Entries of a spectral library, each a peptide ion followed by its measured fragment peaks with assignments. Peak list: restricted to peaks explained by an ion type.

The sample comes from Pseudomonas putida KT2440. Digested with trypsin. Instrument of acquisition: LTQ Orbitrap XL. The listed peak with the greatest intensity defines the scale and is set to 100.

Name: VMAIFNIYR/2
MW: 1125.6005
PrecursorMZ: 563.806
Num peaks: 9
86.097 100 immonium L/I
120.081 9 immonium F
175.119 9 y1
203.120 40 a2
231.115 23 b2
302.153 11 b3
712.373 29 y5
825.454 9 y6
896.493 44 y7
Posterior probability: 0.99